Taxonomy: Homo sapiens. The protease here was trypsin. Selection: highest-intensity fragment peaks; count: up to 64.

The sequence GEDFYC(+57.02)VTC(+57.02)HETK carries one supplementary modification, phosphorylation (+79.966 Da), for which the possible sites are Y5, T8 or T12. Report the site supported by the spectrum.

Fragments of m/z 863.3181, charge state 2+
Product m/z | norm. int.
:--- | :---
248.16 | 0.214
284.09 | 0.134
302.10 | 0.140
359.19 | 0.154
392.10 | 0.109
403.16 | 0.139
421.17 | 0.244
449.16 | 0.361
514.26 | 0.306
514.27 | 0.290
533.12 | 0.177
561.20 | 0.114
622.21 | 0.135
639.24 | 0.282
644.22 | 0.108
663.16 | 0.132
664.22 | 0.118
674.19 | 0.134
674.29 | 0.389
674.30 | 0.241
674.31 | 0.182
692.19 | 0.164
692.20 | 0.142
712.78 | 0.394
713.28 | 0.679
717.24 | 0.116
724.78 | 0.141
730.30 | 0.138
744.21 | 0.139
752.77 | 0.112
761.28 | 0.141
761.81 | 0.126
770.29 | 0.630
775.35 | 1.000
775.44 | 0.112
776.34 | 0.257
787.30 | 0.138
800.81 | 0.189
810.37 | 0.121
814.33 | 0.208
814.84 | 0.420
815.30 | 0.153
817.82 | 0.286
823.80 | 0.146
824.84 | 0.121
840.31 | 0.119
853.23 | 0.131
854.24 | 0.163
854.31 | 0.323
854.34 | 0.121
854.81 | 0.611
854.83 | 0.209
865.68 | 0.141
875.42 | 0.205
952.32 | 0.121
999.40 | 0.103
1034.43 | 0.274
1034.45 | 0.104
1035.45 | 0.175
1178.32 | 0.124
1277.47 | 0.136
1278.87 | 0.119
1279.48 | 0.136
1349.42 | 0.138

The assignment to Y5 agrees with b5 at 692.20, y6 at 775.35 and y8 at 1034.43, while the assignment to T8 does not. What is seen for y4 at 514.26, y5 at 674.29 and y6 at 775.35 fits Y5 and does not fit T12. The site is Y5, and the peptide is written GEDFY(+79.97)C(+57.02)VTC(+57.02)HETK.

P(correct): 0.99
Peak annotations: 248.16 (y2), 284.09 (b3-18), 302.10 (b3), 359.19 (y3-18), 421.17 (a4), 449.16 (b4), 514.26 (y4), 639.24 (y9^2), 674.19 (b5-18), 674.29 (y5), 692.20 (b5), 712.78 (y10^2), 713.28 (y10^2 iso1), 761.28 (y11-18^2), 770.29 (y11^2), 775.35 (y6), 814.33 (parent-98^2), 854.31 (parent-18^2), 854.81 (parent-17^2), 1034.43 (y8), 1277.47 (y9), 1349.42 (b10)